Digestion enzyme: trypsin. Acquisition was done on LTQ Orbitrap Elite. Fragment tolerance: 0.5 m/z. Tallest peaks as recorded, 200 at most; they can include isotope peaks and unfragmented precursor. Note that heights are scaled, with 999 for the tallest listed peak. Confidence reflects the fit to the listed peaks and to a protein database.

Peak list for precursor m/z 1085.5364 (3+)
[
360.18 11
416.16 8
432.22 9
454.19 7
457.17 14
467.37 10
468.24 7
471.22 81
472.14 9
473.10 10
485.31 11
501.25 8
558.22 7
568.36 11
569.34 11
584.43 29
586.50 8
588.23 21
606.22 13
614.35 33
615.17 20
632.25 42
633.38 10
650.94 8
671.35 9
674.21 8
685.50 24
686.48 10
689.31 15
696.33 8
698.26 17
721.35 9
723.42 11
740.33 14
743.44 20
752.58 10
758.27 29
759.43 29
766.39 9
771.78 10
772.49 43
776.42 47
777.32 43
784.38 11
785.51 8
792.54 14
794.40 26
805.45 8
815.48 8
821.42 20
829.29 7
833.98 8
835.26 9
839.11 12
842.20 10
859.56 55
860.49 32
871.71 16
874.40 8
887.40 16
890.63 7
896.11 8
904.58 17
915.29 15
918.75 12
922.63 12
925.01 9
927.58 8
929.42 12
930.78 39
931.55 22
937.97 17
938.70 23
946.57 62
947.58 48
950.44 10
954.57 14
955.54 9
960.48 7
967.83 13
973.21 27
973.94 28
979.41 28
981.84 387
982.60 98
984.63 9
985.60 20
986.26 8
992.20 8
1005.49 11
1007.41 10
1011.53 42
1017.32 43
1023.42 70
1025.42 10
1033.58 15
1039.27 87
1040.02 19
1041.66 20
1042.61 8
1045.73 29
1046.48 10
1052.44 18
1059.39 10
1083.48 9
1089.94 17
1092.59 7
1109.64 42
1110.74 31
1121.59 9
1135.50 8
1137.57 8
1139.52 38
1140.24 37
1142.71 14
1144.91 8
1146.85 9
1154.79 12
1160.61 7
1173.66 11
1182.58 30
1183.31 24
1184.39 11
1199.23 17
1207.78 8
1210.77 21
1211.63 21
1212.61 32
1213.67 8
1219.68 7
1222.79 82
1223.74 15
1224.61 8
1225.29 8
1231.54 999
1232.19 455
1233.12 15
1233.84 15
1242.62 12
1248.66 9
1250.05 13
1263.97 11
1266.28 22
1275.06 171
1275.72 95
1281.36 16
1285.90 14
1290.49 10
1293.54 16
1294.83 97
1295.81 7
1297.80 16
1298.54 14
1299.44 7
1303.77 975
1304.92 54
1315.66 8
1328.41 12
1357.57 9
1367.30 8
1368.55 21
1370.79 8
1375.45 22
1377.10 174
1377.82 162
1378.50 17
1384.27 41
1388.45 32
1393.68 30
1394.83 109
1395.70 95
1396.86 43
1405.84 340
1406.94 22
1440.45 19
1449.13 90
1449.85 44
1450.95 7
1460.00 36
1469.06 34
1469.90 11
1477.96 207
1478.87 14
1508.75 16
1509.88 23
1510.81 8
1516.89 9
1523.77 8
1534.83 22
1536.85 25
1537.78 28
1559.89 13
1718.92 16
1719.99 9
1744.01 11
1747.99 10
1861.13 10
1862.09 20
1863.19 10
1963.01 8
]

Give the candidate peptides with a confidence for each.
TSLGSGFGSPSVTDSRPLNPSTYSSSTLPAQR [99%]

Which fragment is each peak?
1231.54 y23²⁺, 981.84 y18²⁺, 1377.10 y26²⁺, 1275.06 y24²⁺, 1377.82 y13-NH3, 1394.83 y13, 1275.72 b14-H2O, 1395.70 y13 iso1, 1449.13 y28²⁺, 1039.27 y19²⁺, 471.22 y4, 946.57 y9, 859.56 y8, 947.58 y9 iso1, 776.42 b9-H2O, 772.49 y7, 1109.64 y10, 860.49 y8 iso1, 1110.74 y10 iso1, 1182.58 y22²⁺, 584.43 y5, 1537.78 b16 iso1, 794.40 b9, 1536.85 b16, 685.50 y6, 1210.77 y11, 686.48 y6 iso1, 472.14 y4 iso1

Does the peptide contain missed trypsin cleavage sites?
It has none.